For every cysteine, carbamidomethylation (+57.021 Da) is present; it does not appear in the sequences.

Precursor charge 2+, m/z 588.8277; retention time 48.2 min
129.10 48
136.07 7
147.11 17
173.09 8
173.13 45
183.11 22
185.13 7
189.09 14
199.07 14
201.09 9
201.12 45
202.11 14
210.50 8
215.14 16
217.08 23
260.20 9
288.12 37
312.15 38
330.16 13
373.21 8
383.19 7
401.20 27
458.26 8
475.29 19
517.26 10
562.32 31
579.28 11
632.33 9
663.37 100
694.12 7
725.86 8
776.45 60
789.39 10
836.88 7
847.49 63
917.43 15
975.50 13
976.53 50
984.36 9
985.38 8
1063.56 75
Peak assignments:
m/z 129.10: y1-H2O
m/z 147.11: y1
m/z 173.09: int(EA-CO)
m/z 173.13: a2
m/z 183.11: b2-H2O
m/z 185.13: int(AI)
m/z 189.09: int(TS)
m/z 199.07: int(SE-H2O)
m/z 201.09: int(EA)
m/z 201.12: b2
m/z 215.14: int(IT)
m/z 217.08: int(SE)
m/z 260.20: y2
m/z 288.12: int(SEA)
m/z 312.15: b3-H2O
m/z 330.16: b3
m/z 373.21: a4
m/z 383.19: b4-H2O
m/z 401.20: b4
m/z 458.26: y4-NH3
m/z 475.29: y4
m/z 562.32: y5
m/z 663.37: y6
m/z 776.45: y7
m/z 789.39: b8
m/z 847.49: y8
m/z 976.53: y9
m/z 1063.56: y10
First choice: ISEAITSSQLK
Probability: 99%
Formula: C50H89N13O19
Calculated mass: 1175.6398 Da
Precursor error: +0.9 ppm
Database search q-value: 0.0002
Source protein: LolA-like domain-containing protein (RvY_14127-1, A0A1D1VXK2)
Precursor neutral mass: 1175.641 Da

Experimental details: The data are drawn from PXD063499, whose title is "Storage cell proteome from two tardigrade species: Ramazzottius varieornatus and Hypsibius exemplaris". The study covers Ramazzottius varieornatus and Hypsibius exemplaris. Sample details: material: storage cells; treatment: starved 48 h. The digesting enzyme was trypsin. Acquisition details: instrument Orbitrap Exploris 480, fragmentation HCD.